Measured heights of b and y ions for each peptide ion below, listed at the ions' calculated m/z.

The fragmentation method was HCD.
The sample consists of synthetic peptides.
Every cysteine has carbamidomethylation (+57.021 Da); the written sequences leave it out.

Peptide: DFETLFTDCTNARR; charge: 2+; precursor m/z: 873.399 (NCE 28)
175.119 11 y1
263.103 6 b2
392.145 6 b3
446.706 1 y7 2+
493.193 9 b4
497.230 1 y8 2+
516.300 1 y4
570.764 4 y9 2+
606.277 7 b5
627.306 3 y10 2+
677.830 22 y11 2+
742.352 5 y12 2+
753.345 5 b6
777.378 33 y6
815.886 100 y13 2+
854.393 2 b7
892.405 2 y7
969.420 4 b8
993.453 3 y8
1140.521 3 y9
1571.679 3 b13

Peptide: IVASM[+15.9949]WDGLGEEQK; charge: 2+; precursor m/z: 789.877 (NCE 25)
147.113 11 y1
213.160 100 b2
275.171 16 y2
284.197 34 b3
371.229 12 b4
404.214 17 y3
518.264 12 b5
533.257 11 y4
590.278 63 y5
604.766 19 y10 2+
648.282 28 y11 2+
683.801 65 y12 2+
703.362 9 y6
704.344 8 b6
733.335 22 y13 2+
760.384 54 y7
819.371 12 b7
875.411 49 y8
876.392 17 b8
989.476 9 b9
1046.498 2 b10
1061.490 65 y9
1175.540 4 b11
1208.525 21 y10
1295.557 43 y11
1304.583 3 b12
1366.594 77 y12
1432.641 3 b13
1465.663 3 y13

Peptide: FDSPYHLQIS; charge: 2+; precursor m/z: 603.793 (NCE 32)
106.050 20 y1
110.071 17 imm(H)
219.134 27 y2
263.103 100 b2
350.135 17 b3
430.701 3 b7 2+
494.730 11 b8 2+
597.336 18 y5
747.310 12 b6
760.399 4 y6
857.452 23 y7
860.394 23 b7
944.484 28 y8
988.452 47 b8
1059.510 12 y9
1101.536 4 b9

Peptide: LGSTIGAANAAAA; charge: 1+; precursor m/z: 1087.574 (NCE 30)
161.092 6 y2
171.113 11 b2
232.129 6 y3
359.193 43 b4
472.277 24 b5
529.298 20 b6
600.335 24 b7
616.305 15 y8
671.372 36 b8
729.389 11 y9
785.415 31 b9
856.452 100 b10
927.489 26 b11

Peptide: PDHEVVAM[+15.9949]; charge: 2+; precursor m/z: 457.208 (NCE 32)
166.053 100 y1
213.087 3 b2
237.090 47 y2
289.632 4 b5 2+
336.159 1 y3
339.166 3 b6 2+
350.146 16 b3
479.188 46 b4
578.257 53 b5
677.325 21 b6
748.362 13 b7

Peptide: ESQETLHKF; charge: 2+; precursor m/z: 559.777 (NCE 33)
166.086 18 y1
217.082 22 b2
294.181 100 y2
345.140 12 b3
431.240 88 y3
451.740 10 y7 2+
477.238 19 b8 2+
495.256 34 y8 2+
544.324 25 y4
645.372 69 y5
774.414 72 y6
902.473 20 y7
989.505 13 y8

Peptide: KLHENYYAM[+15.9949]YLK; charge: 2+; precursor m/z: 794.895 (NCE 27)
147.113 14 y1
242.186 8 b2
260.197 12 y2
379.245 11 b3
423.260 10 y3
508.288 7 b4
510.251 3 b8 2+
570.296 4 y4
583.769 24 b9 2+
641.333 6 y5
665.300 23 b10 2+
674.306 100 y10 2+
721.842 10 b11 2+
730.848 16 y11 2+
785.394 3 b6
804.396 3 y6
948.457 4 b7
967.459 4 y7
1019.495 9 b8
1081.502 17 y8
1166.530 8 b9
1210.545 18 y9
1329.593 8 b10
1347.604 13 y10
1442.677 7 b11